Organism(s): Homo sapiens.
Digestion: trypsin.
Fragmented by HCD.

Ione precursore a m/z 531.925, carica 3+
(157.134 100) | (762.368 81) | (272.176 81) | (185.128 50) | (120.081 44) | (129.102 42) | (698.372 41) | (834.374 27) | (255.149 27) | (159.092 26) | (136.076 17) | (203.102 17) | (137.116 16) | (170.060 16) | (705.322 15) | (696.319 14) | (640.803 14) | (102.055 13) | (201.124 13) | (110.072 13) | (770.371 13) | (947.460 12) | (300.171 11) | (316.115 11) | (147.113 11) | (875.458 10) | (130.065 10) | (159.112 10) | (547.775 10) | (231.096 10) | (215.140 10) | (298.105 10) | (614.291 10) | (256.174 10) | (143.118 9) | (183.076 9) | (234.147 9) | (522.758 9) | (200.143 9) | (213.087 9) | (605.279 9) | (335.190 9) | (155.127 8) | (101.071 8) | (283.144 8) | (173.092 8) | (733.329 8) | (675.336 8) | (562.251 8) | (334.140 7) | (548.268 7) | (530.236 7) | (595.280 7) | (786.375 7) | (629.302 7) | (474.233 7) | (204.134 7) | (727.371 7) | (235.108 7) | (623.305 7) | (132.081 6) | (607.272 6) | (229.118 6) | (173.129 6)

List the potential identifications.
{"ALEADFLTNM[Oxidation]HTSK": 0.99}

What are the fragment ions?
157.134  a(2)
185.128  b(2)
120.081  immonium F
129.102  y(1)-H2O
834.374  y(7)
159.092  y(3)-H2O++
705.322  y(12)++
696.319  y(12)-H2O++
640.803  y(11)++
102.055  immonium E
110.072  immonium H
947.460  y(8)
316.115  internal EAD
147.113  y(1)
547.775  y(9)++
298.105  internal EAD-H2O
234.147  y(2)
605.279  y(10)++
335.190  y(3)
733.329  y(6)
334.140  internal ADF
474.233  y(8)++

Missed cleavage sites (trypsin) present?
None present.

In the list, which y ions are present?
y1, y2, y3, y6, y7, y8, y9, y10, y11 and y12.

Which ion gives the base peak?
m/z 157.134, ion a(2), the first 2 residues (AL), charge 1+, minus CO.